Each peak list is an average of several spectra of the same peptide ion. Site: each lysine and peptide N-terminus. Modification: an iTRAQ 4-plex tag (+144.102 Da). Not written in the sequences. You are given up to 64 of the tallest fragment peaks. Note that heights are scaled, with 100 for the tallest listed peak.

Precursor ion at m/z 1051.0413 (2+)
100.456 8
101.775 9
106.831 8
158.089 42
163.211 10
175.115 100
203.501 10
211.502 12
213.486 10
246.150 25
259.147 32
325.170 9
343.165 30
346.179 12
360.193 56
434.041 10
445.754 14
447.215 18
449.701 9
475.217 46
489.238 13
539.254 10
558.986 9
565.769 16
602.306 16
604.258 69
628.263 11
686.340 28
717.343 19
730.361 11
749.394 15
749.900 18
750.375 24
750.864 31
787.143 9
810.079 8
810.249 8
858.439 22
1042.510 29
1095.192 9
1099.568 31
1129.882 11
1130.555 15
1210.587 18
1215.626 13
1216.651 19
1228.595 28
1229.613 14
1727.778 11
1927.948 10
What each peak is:
175.115: y1
604.258: b4
360.193: y3
475.217: b3
158.089: y1-17
259.147: b1
1099.568: y10
343.165: y3-17
1042.510: parent-17^2
1228.595: y11
686.340: b11^2
246.150: y2
750.375: b12^2
858.439: y7
717.343: b5
447.215: a3
1210.587: y11-18
749.900: y13^2 13C
565.769: b9^2
602.306: y5
749.394: y13^2
1130.555: b9
1229.613: y11 13C
489.238: y4
346.179: b2
730.361: y6
Suggested sequence: NSEELREGAIQQLENAR
Assignment confidence: 0.99
Elemental formula: C83[13C]3H145N28[15N]O32
Theoretical neutral mass: 2100.0681 Da
Organism: Arabidopsis thaliana

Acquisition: The sample was prepared from Arabidopsis thaliana. The experiment used HCD for fragmentation.